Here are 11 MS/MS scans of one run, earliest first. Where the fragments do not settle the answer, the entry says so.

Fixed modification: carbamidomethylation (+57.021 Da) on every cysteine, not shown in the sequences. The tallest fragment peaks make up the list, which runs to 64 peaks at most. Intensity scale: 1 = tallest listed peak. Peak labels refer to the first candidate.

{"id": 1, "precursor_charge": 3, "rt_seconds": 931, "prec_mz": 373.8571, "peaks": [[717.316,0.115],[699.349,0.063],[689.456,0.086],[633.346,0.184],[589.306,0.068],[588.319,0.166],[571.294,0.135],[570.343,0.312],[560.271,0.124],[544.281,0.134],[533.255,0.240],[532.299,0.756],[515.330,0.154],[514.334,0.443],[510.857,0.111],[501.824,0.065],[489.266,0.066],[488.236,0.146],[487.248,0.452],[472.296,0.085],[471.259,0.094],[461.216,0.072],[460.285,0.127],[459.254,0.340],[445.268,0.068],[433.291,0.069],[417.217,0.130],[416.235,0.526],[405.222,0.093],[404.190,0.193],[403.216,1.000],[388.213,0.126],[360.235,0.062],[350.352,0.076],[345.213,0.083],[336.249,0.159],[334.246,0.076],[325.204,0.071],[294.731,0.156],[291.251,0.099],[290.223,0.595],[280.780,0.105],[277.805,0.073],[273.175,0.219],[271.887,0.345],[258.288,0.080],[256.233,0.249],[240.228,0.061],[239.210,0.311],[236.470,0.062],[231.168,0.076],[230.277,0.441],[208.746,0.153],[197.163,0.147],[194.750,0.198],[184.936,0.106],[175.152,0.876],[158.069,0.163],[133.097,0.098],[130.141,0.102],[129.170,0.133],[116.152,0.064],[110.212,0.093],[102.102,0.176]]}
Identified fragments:
| m/z | ion |
|---|---|
| 388.213 | a3 |
| 487.248 | b4 |
Suggested sequence: VRCATELDR (60%)

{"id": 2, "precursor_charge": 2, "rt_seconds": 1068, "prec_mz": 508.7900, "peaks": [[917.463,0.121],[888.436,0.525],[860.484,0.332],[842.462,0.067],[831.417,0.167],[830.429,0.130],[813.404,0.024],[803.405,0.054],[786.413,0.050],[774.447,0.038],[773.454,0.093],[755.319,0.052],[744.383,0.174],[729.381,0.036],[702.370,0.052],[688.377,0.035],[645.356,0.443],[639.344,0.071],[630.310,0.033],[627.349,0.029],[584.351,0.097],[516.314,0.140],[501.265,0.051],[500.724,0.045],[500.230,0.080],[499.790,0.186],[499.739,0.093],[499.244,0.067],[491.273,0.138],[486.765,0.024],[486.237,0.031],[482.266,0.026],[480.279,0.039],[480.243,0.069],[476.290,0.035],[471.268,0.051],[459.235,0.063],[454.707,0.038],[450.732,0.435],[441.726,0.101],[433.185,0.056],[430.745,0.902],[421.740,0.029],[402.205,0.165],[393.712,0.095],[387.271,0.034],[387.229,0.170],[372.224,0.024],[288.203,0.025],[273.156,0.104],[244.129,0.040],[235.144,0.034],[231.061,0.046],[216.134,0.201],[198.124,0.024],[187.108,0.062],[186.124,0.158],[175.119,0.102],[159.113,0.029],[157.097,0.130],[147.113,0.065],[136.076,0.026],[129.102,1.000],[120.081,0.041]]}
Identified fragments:
| m/z | ion |
|---|---|
| 129.102 | a2 |
| 157.097 | b2 |
| 159.113 | int VS-CO |
| 175.119 | y1 |
| 187.108 | int VS |
| 216.134 | a3 |
| 244.129 | b3 |
| 288.203 | y2 |
| 372.224 | b4 |
| 387.229 | y6^2 |
| 387.271 | y3 |
| 430.745 | y7^2 |
| 480.279 | y8^2 |
| 499.790 | p-H2O^2 |
| 501.265 | b5 |
| 516.314 | y4 |
| 627.349 | y5-H2O |
| 630.310 | b6 |
| 645.356 | y5 |
| 729.381 | b7 |
| 773.454 | y6 |
| 842.462 | b8 |
| 860.484 | y7 |
Suggested sequence: GVSKEEVIR (99%)
Modified residues: none | Mass error: -0.7 ppm

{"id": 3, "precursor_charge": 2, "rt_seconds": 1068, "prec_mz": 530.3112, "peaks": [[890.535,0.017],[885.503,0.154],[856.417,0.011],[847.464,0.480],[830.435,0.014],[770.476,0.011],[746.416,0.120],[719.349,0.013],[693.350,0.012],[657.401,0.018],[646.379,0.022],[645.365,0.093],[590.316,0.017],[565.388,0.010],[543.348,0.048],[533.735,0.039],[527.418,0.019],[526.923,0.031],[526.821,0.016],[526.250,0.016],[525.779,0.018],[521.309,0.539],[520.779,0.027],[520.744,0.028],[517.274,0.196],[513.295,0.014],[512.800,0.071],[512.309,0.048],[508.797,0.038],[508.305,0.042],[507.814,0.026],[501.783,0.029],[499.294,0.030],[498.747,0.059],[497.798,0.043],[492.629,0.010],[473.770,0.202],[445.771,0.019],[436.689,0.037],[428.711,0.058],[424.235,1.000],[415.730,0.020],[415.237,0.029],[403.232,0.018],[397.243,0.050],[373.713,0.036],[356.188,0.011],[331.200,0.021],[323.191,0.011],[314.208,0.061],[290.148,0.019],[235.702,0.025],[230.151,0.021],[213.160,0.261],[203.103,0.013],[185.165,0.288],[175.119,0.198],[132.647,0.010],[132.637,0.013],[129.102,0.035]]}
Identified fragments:
| m/z | ion |
|---|---|
| 175.119 | y1 |
| 185.165 | a2 |
| 203.103 | int TT |
| 213.160 | b2 |
| 230.151 | int TK |
| 290.148 | y2 |
| 314.208 | b3 |
| 323.191 | y5^2 |
| 331.200 | int TTK |
| 373.713 | y6^2 |
| 397.243 | b4-H2O |
| 403.232 | y3 |
| 415.237 | y7-H2O^2 |
| 424.235 | y7^2 |
| 473.770 | y8^2 |
| 517.274 | y4 |
| 521.309 | p-H2O^2 |
| 543.348 | b5 |
| 645.365 | y5 |
| 657.401 | b6 |
| 746.416 | y6 |
| 770.476 | b7 |
| 830.435 | y7-NH3 |
| 847.464 | y7 |
| 885.503 | b8 |
Suggested sequence: LVTTKNLDR (99%)
Modified residues: none | Mass error: -0.5 ppm

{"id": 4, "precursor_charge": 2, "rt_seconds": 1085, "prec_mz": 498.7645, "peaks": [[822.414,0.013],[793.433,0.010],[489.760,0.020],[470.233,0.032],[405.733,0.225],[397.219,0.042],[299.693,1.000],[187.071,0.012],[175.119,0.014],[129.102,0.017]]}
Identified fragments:
| m/z | ion |
|---|---|
| 175.119 | y1 |
| 187.071 | b2 |
| 299.693 | y5^2 |
| 397.219 | y7-NH3^2 |
| 405.733 | y7^2 |
| 489.760 | p-H2O^2 |
| 793.433 | y7-NH3 |
| 822.414 | b8 |
Suggested sequence: GEPDPRGLR (90%)
Modified residues: none | Mass error: -0.4 ppm

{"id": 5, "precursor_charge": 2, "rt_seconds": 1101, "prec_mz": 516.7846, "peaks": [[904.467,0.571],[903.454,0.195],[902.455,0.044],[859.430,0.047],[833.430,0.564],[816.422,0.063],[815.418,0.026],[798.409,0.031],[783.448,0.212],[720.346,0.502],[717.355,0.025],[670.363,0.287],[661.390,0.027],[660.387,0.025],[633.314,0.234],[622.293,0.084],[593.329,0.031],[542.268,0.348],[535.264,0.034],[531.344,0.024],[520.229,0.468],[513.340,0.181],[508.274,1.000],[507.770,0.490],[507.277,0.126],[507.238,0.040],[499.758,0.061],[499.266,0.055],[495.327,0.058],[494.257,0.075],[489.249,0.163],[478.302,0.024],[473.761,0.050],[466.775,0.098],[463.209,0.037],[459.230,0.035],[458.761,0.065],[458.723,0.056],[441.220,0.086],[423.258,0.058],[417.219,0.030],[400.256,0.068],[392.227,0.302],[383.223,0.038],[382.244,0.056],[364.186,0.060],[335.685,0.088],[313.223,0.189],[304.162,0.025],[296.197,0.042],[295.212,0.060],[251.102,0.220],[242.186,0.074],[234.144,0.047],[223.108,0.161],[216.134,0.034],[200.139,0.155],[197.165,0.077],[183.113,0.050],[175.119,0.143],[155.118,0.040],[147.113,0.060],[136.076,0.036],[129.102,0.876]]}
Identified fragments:
| m/z | ion |
|---|---|
| 175.119 | y1 |
| 183.113 | b2-NH3 |
| 200.139 | b2 |
| 295.212 | b3-H2O |
| 296.197 | b3-NH3 |
| 313.223 | b3 |
| 382.244 | b4-H2O |
| 400.256 | b4 |
| 417.219 | y7^2 |
| 463.209 | y3 |
| 495.327 | b5-H2O |
| 508.274 | p-NH3^2 |
| 513.340 | b5 |
| 520.229 | y4 |
| 633.314 | y5 |
| 720.346 | y6 |
| 815.418 | y7-H2O |
| 833.430 | y7 |
| 904.467 | y8 |
Suggested sequence: KALSLGCQR (99%)
Modified residues: only the fixed ones | Mass error: +0.0 ppm

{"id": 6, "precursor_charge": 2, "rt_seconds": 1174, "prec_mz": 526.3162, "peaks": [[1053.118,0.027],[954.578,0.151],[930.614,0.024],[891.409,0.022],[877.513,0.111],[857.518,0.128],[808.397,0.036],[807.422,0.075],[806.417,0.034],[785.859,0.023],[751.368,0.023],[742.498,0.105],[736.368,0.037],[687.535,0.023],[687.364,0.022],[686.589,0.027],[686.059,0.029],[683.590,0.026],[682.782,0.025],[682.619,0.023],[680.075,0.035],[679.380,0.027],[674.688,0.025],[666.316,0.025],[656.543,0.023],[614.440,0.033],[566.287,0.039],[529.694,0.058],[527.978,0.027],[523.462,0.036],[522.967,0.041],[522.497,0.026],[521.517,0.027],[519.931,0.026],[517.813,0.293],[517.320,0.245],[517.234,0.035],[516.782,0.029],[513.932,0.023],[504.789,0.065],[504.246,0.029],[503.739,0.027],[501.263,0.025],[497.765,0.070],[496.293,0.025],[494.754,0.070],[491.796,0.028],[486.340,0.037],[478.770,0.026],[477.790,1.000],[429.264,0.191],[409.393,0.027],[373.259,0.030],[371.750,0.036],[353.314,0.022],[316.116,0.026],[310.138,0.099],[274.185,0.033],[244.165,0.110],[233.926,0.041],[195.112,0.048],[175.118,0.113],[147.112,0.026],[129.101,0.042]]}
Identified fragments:
| m/z | ion |
|---|---|
| 175.118 | y1 |
| 195.112 | b2 |
| 274.185 | y2 |
| 310.138 | b3 |
| 371.750 | y6^2 |
| 373.259 | y3 |
| 429.264 | y7^2 |
| 477.790 | y8^2 |
| 486.340 | y4 |
| 517.320 | p-H2O^2 |
| 517.813 | p-NH3^2 |
| 566.287 | b5 |
| 614.440 | y5 |
| 679.380 | b6 |
| 742.498 | y6 |
| 857.518 | y7 |
| 877.513 | b8 |
| 954.578 | y8 |
Suggested sequence: PPDQKLVVR (99%)
Modified residues: none | Mass error: -0.7 ppm

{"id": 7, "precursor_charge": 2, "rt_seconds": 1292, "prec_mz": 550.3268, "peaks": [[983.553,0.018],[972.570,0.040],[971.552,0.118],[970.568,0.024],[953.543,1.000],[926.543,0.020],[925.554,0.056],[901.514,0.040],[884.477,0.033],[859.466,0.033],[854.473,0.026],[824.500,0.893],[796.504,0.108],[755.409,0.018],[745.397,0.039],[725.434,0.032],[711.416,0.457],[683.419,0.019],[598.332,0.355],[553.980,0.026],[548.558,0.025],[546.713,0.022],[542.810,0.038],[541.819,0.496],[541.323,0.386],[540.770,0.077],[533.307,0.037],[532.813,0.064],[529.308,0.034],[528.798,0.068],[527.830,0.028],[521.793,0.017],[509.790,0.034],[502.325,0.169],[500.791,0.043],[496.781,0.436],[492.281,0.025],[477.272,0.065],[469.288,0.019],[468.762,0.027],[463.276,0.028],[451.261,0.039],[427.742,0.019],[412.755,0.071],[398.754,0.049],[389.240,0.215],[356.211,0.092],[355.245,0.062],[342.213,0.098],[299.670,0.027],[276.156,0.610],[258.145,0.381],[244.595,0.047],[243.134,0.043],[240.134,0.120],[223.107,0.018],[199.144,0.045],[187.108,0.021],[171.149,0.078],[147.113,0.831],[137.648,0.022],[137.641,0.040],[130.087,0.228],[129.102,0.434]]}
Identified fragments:
| m/z | ion |
|---|---|
| 129.102 | y1-H2O |
| 130.087 | y1-NH3 |
| 147.113 | y1 |
| 171.149 | a2 |
| 199.144 | b2 |
| 243.134 | int EL |
| 258.145 | y2-H2O |
| 276.156 | y2 |
| 299.670 | b5^2 |
| 355.245 | b3 |
| 356.211 | b6^2 |
| 389.240 | y3 |
| 412.755 | b7^2 |
| 451.261 | y7^2 |
| 468.762 | b8-NH3^2 |
| 469.288 | b4 |
| 477.272 | b8^2 |
| 492.281 | y8-NH3^2 |
| 500.791 | y8^2 |
| 502.325 | y4 |
| 541.323 | p-H2O^2 |
| 541.819 | p-NH3^2 |
| 598.332 | b5 |
| 683.419 | a6 |
| 711.416 | b6 |
| 796.504 | a7 |
| 824.500 | b7 |
| 884.477 | y7-NH3 |
| 901.514 | y7 |
| 953.543 | b8 |
| 983.553 | y8-NH3 |
Suggested sequence: VVRNELLEK (99%)
Modified residues: none | Mass error: -0.6 ppm

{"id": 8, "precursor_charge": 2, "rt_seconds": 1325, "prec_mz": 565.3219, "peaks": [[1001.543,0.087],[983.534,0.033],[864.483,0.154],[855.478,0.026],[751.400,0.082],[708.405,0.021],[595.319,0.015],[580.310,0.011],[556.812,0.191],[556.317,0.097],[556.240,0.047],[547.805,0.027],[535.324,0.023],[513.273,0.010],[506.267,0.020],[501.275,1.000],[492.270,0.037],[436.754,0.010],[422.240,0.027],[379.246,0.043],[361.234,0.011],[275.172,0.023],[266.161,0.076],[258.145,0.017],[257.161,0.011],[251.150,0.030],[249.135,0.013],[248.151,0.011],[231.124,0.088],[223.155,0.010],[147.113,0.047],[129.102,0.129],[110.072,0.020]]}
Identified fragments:
| m/z | ion |
|---|---|
| 110.072 | imm H |
| 129.102 | y1-H2O |
| 147.113 | y1 |
| 223.155 | int HL-CO |
| 248.151 | b2-H2O |
| 249.135 | b2-NH3 |
| 251.150 | int HL |
| 257.161 | y2-H2O |
| 258.145 | y2-NH3 |
| 266.161 | b2 |
| 275.172 | y2 |
| 361.234 | b3-H2O |
| 379.246 | b3 |
| 422.240 | y3 |
| 492.270 | b8^2 |
| 501.275 | y8^2 |
| 535.324 | y4 |
| 556.317 | p-H2O^2 |
| 556.812 | p-NH3^2 |
| 595.319 | b5 |
| 708.405 | b6 |
| 751.400 | y6 |
| 855.478 | b7 |
| 864.483 | y7 |
| 983.534 | b8 |
| 1001.543 | y8 |
Suggested sequence: KHLSEIFQK (99%)
Modified residues: none | Mass error: +0.1 ppm

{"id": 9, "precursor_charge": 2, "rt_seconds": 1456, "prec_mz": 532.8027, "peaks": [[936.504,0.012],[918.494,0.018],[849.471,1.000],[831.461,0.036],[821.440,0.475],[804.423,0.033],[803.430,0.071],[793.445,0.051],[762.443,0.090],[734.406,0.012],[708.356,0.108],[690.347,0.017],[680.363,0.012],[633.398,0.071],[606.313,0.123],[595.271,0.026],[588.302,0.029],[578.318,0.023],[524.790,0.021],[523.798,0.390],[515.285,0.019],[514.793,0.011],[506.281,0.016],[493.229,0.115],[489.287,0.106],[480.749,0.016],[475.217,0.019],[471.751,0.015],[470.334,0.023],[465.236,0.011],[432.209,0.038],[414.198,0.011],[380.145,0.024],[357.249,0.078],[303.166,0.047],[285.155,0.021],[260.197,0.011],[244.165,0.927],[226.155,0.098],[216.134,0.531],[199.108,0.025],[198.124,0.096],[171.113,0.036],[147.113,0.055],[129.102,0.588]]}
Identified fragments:
| m/z | ion |
|---|---|
| 129.102 | y1-H2O |
| 147.113 | y1 |
| 198.124 | b2-H2O |
| 199.108 | b2-NH3 |
| 216.134 | b2 |
| 226.155 | y2-H2O |
| 244.165 | y2 |
| 285.155 | b3-H2O |
| 303.166 | b3 |
| 357.249 | y3 |
| 380.145 | int SEY |
| 414.198 | b4-H2O |
| 432.209 | b4 |
| 470.334 | y4 |
| 489.287 | y8^2 |
| 493.229 | int SEYL |
| 523.798 | p-H2O^2 |
| 595.271 | b5 |
| 633.398 | y5 |
| 680.363 | a6 |
| 690.347 | b6-H2O |
| 708.356 | b6 |
| 762.443 | y6 |
| 793.445 | a7 |
| 803.430 | b7-H2O |
| 821.440 | b7 |
| 831.461 | y7-H2O |
| 849.471 | y7 |
| 918.494 | b8 |
Suggested sequence: SKSEYLIPK (99%)
Modified residues: none | Mass error: -0.5 ppm

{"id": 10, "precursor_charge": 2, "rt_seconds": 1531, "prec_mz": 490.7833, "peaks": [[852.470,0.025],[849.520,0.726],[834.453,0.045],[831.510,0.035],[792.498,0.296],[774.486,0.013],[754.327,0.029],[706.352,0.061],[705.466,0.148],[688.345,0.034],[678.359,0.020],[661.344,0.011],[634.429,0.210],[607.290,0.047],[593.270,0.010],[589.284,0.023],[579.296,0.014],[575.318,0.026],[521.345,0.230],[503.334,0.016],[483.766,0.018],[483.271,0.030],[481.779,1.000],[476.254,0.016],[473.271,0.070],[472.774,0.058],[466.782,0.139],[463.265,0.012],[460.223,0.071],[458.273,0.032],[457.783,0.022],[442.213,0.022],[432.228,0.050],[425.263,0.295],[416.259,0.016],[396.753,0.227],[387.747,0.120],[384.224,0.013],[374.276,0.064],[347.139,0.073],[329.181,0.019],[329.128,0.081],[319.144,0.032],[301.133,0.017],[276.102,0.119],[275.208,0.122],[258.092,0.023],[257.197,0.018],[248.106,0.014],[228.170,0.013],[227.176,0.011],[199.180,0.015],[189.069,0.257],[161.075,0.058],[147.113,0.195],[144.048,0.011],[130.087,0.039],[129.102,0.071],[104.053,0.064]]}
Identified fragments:
| m/z | ion |
|---|---|
| 104.053 | imm M |
| 129.102 | y1-H2O |
| 130.087 | y1-NH3 |
| 147.113 | y1 |
| 161.075 | a2 |
| 189.069 | b2 |
| 228.170 | int VK |
| 248.106 | a3 |
| 257.197 | y2-H2O |
| 258.092 | b3-H2O |
| 275.208 | y2 |
| 276.102 | b3 |
| 319.144 | a4 |
| 329.128 | b4-H2O |
| 329.181 | int GSAL |
| 347.139 | b4 |
| 374.276 | y3 |
| 387.747 | y7-H2O^2 |
| 396.753 | y7^2 |
| 416.259 | y8-H2O^2 |
| 425.263 | y8^2 |
| 432.228 | a5 |
| 442.213 | b5-H2O |
| 460.223 | b5 |
| 481.779 | p-H2O^2 |
| 503.334 | y4-H2O |
| 521.345 | y4 |
| 579.296 | a6 |
| 589.284 | b6-H2O |
| 607.290 | b6 |
| 634.429 | y5 |
| 688.345 | b7-H2O |
| 705.466 | y6 |
| 706.352 | b7 |
| 774.486 | y7-H2O |
| 792.498 | y7 |
| 831.510 | y8-H2O |
| 834.453 | b8 |
| 849.520 | y8 |
Suggested sequence: MGSALFVKK (99%)
Modified residues: none | Mass error: -0.4 ppm

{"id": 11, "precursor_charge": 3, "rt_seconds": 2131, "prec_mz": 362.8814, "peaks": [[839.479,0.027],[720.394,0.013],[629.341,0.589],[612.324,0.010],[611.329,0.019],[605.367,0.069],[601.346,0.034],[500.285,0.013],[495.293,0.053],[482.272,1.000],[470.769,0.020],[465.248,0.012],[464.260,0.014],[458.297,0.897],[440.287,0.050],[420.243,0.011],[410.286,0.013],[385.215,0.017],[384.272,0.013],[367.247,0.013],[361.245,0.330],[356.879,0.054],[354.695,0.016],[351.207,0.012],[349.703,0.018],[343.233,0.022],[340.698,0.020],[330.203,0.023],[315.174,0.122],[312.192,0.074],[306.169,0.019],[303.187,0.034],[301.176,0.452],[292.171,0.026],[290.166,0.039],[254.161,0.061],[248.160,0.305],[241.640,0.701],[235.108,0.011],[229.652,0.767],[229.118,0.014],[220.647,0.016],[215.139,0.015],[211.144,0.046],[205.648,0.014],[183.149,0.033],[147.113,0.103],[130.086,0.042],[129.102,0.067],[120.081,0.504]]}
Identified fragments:
| m/z | ion |
|---|---|
| 120.081 | imm F |
| 129.102 | y1-H2O |
| 130.086 | y1-NH3 |
| 147.113 | y1 |
| 183.149 | int PL-CO |
| 211.144 | int PL |
| 215.139 | int LT |
| 220.647 | y4-H2O^2 |
| 229.118 | int LD |
| 229.652 | y4^2 |
| 241.640 | b4^2 |
| 248.160 | y2 |
| 254.161 | b2 |
| 303.187 | y5^2 |
| 306.169 | b5-H2O^2 |
| 312.192 | int PLT |
| 315.174 | b5^2 |
| 343.233 | y3-H2O |
| 354.695 | b6-H2O^2 |
| 356.879 | p-H2O^3 |
| 361.245 | y3 |
| 367.247 | b3 |
| 420.243 | b7^2 |
| 440.287 | y4-H2O |
| 458.297 | y4 |
| 464.260 | b4-H2O |
| 465.248 | b4-NH3 |
| 470.769 | b8^2 |
| 482.272 | b4 |
| 495.293 | y8^2 |
| 601.346 | a5 |
| 605.367 | y5 |
| 611.329 | b5-H2O |
| 629.341 | b5 |
| 720.394 | y6 |
| 839.479 | b7 |
Suggested sequence: PRLDFPLTK (99%)
Modified residues: none | Mass error: -0.9 ppm

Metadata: For these spectra the fragmentation method was HCD. Material: synthetic peptides.